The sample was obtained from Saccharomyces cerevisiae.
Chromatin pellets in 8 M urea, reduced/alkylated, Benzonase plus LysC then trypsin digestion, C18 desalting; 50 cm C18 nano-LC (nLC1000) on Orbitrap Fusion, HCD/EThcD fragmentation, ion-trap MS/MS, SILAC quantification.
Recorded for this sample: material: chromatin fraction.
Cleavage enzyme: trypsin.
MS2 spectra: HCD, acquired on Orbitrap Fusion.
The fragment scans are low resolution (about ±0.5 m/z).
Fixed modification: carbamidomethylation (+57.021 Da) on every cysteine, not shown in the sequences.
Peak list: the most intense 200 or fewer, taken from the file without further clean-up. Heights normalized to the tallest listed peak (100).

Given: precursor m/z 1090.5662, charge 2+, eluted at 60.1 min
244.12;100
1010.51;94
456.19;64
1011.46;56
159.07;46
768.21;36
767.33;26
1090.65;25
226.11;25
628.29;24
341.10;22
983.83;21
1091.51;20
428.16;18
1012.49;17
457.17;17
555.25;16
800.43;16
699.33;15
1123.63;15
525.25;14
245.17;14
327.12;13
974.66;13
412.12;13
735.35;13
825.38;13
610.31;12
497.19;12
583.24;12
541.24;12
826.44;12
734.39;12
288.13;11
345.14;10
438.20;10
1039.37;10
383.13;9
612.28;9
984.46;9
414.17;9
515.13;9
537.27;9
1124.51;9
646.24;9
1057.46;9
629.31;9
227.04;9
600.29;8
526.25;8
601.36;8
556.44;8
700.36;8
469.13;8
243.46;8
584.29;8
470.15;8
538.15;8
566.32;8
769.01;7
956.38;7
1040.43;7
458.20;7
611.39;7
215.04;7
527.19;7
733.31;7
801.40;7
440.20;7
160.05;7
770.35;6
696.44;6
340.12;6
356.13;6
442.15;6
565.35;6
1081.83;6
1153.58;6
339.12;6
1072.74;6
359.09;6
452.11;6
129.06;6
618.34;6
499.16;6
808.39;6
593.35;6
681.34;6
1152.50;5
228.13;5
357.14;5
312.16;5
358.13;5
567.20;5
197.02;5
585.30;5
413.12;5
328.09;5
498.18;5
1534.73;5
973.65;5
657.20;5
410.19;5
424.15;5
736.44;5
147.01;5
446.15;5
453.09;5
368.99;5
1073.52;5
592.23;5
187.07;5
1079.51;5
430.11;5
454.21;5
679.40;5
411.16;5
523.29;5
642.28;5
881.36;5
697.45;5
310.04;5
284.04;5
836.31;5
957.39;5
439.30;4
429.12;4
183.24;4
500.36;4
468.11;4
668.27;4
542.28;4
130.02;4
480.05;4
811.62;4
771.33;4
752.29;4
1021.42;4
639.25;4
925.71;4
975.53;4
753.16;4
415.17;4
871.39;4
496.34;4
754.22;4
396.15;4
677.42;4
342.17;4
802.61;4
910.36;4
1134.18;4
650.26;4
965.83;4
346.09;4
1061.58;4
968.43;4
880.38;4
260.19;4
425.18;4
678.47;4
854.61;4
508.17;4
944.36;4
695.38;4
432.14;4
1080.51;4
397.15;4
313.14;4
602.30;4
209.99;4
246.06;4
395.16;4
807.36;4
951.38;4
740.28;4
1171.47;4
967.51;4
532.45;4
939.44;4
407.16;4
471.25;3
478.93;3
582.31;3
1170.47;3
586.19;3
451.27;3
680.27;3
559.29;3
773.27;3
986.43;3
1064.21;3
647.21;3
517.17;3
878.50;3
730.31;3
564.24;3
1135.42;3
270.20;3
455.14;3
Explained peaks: 129.06: y1-H2O+ | 147.01: y1+ | 159.07: immonium W | 187.07: a2+ | 197.02: b2-H2O+ | 215.04: b2+ | 226.11: y2-H2O+ | 244.12: y2+ | 341.10: y3-H2O+ | 359.09: y3+ | 383.13: b3-H2O+ | 438.20: y4-H2O+ | 440.20: b4-H2O+ | 456.19: y4+ | 457.17: y4+ iso1 | 537.27: y5-H2O+ | 541.24: b5-H2O+ | 542.28: b5-H2O+ iso1 | 555.25: y5+ | 559.29: b5+ | 628.29: b6-H2O+ | 629.31: b6-H2O+ iso1 | 642.28: y6+ | 646.24: b6+ | 647.21: b6+ iso1 | 681.34: y7-H2O+ | 699.33: y7+ | 700.36: y7+ iso1 | 768.21: y15++ | 800.43: y8+ | 801.40: y8+ iso1 | 871.39: b8+ | 968.43: b9-H2O+ | 974.66: y19-H2O++ | 986.43: b9+ | 1010.51: y10+ | 1011.46: y10+ iso1 | 1039.37: b10-H2O+ | 1057.46: b10+ | 1123.63: y11+ | 1124.51: y11+ iso1 | 1152.50: b11-H2O+ | 1170.47: b11+ | 1534.73: y15+
Ranked matches:
1. ITWGTSPQDALPITGSVPDPK (confident)
Elemental formula: C98H154N24O32; Intensity explained: 44%; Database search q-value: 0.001; Taxon: Saccharomyces cerevisiae; Specificity: one end was not made by the enzyme; Residues the ladder does not order: I1-T2, W3-T5, P7-Q8, P12-I13